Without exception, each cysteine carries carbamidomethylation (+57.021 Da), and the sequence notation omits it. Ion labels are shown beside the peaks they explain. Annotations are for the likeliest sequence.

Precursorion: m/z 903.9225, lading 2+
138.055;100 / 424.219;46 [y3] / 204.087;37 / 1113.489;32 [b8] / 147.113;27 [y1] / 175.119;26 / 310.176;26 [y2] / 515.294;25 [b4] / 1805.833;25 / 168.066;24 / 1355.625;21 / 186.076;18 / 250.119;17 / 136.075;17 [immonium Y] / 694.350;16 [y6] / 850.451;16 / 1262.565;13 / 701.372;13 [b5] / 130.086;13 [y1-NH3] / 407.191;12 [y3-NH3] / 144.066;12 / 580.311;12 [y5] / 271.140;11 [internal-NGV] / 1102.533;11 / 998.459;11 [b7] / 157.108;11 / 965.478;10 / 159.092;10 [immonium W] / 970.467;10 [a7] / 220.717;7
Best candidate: RKTEWCHDNGVNYK
Match probability: 99%
PTMs: only the fixed ones | Theoretical neutral mass: 1805.8268 Da | Mass error: +2.0 ppm | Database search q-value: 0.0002 | Protein's organism: Equus caballus | Residues the ladder does not order: R1-E4, C6-H7, G10-V11

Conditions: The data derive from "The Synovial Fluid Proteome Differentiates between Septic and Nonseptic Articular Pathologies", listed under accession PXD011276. Material from Equus caballus was analysed. The study profiles the equine synovial fluid proteome to find protein markers that separate septic from non-septic joint disease, and osteoarthritis from osteochondrosis. Synovial fluid from clinically diagnosed horses and from healthy abattoir joints was compared by label-free quantitative proteomics. The runs here cover the healthy, osteoarthritis and osteochondrosis groups. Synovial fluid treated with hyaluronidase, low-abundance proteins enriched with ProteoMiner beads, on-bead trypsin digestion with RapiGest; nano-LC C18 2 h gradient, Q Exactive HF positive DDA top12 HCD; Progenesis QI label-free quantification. Sample conditions: material: synovial fluid; health: osteochondrosis; extract: ProteoMiner low-abundance protein enrichment, on-bead tryptic digest. Enzyme used for proteolysis: trypsin.